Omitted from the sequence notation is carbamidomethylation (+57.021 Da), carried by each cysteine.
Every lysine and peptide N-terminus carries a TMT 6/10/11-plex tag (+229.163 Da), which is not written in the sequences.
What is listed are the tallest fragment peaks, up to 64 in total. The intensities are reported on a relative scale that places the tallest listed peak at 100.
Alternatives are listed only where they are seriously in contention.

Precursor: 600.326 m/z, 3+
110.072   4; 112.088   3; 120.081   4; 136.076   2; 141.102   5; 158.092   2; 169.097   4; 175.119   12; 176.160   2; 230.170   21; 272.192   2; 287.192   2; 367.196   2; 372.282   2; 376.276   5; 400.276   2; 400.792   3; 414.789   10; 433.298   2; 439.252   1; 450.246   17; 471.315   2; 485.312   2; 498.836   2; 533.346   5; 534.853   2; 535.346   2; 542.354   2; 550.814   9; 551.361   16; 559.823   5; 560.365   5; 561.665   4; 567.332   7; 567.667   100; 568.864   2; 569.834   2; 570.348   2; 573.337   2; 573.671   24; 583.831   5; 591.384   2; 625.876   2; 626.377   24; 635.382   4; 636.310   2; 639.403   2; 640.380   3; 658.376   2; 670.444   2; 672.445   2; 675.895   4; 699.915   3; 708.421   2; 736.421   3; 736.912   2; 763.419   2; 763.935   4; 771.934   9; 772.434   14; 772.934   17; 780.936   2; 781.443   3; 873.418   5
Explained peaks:
175.119	y1 +R
450.246	y3 +FQ
636.310	y5 +AD
287.192	b1 +G
400.276	b2 +I
471.315	b3 +A
414.789	b4++ +K
498.836	b6++ +PA
158.092	y1-NH3
873.418	y8-H3PO4
533.346	b7-H3PO4++
568.864	b8-H3PO4++
626.377	b9-H3PO4++
699.915	b10-H3PO4++
763.935	b11-H3PO4++
372.282	a2
567.667	p-H3PO4+++
141.102	PA-CO internal
169.097	PA internal
112.088	imm(R-NH3)
120.081	imm(F)
230.170	tag ion
Putative IDs:
1. GIAKPAS(ph)ADFQR (confidence 99%)
Modifications: phosphorylation on S7 | Molecular formula: C71[13C]8H130N19[15N]2O24P | Share of listed intensity explained: 55% | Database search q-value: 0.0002 | Protein's organism: Mus musculus | Residues whose order the peaks leave open: P5-A6, A8-D9, F10-Q11

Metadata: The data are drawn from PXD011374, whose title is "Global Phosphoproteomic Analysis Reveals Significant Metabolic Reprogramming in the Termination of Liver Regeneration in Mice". Sample organism: Mus musculus. The study maps protein phosphorylation in mouse liver at day 5 after partial hepatectomy, the termination phase of liver regeneration. It compares this with control liver. Samples were TMT-labelled and pooled, fractionated by high-pH reverse-phase chromatography, and phosphopeptides were enriched before LC-MS/MS. Conditions of this sample: material: liver; extract: phosphopeptides (IMAC enrichment). Digestion was done with trypsin. Instrument: Q Exactive Plus (fragmentation by HCD).